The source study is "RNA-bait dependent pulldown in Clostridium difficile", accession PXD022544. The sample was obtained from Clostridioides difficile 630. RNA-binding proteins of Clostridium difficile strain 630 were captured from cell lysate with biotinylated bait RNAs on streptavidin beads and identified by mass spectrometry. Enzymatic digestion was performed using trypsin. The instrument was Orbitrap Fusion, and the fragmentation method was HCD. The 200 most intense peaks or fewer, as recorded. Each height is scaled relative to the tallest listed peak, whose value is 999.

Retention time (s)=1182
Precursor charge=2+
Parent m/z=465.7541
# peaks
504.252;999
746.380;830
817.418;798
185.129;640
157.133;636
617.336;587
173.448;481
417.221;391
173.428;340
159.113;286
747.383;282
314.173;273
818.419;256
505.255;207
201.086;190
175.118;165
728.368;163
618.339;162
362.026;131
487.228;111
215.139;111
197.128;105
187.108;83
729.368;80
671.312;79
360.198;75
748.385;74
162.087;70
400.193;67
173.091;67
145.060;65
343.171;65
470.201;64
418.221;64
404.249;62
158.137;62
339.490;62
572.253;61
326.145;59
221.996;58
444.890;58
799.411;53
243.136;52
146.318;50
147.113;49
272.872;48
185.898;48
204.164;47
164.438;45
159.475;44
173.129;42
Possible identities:
1. IAELSGGQR [99%]
PTMs: none | Mass error: +0.6 ppm | Matched intensity: 76% | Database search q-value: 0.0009 | Observed mass: 929.494 Da | Stretches of unproven order: G7-Q8
Explained peaks: 175.118 is y1 +R | 360.198 is y3 +GQ | 417.221 is y4 +G | 504.252 is y5 +S | 617.336 is y6 +L | 746.380 is y7 +E | 817.418 is y8 +A | 185.129 is b2 +IA | 314.173 is b3 +E | 343.171 is y3-NH3 | 400.193 is y4-NH3 | 487.228 is y5-NH3 | 728.368 is y7-H2O | 799.411 is y8-H2O | 157.133 is a2 | 145.060 is int. SG | 173.091 is int. AE-CO | 201.086 is int. AE | 215.139 is int. EL-CO | 243.136 is int. EL | 158.137 is a2 isotope | 418.221 is y4 isotope | 505.255 is y5 isotope | 618.339 is y6 isotope | 729.368 is y7-H2O isotope | 747.383 is y7 isotope | 748.385 is y7 2nd isotope | 818.419 is y8 isotope